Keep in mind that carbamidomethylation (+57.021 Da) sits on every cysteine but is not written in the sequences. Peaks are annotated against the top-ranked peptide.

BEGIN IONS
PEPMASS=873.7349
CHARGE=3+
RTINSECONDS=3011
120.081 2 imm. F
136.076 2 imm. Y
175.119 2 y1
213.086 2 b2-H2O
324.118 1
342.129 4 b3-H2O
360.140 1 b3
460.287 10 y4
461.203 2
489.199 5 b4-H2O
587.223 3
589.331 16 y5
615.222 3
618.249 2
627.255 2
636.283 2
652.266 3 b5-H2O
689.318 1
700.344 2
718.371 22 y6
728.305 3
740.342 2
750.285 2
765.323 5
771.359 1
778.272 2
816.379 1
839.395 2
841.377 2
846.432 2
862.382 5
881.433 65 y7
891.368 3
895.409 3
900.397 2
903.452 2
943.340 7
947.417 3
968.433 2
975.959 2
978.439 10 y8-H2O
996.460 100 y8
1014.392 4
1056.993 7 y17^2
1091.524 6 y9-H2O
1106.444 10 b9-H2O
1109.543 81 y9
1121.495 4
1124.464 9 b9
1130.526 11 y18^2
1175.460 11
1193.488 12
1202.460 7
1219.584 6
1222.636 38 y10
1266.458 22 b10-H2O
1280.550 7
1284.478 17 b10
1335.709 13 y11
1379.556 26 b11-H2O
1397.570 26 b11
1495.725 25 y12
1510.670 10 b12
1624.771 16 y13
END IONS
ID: ETEFYTSHECLLLDYEEALTR
How sure: confident
Modified residues: only the fixed ones
Elemental formula: C115H171N27O41S
Intensity explained: 82%
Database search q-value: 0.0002
Protein match: Phospho-2-dehydro-3-deoxyheptonate aldolase (PPAR00522_LOCUS17952, A0A7S0YNX8)
Residues the ladder does not order: E1-E3, Y5-H8, A18-T20

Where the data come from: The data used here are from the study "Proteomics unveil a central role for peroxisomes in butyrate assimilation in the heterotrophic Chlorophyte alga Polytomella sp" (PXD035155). The sample was sourced from Polytomella sp. SAG 198.80. The study asks which metabolic pathways let the non-photosynthetic green alga Polytomella sp. assimilate butyrate, a volatile fatty acid found in dark fermentation effluents. Cells were grown on acetate or butyrate at 1 gC/L, sampled in exponential phase and compared by label-free quantitative proteomics, with three biological replicates per carbon source. Sample conditions: strain: SAG 198.80; material: cells; medium: HBP medium with butyrate (1 gC/L); time: exponential growth phase. Enzymatic digestion was performed using trypsin. The mass spectrometer used for acquisition was Q Exactive HF.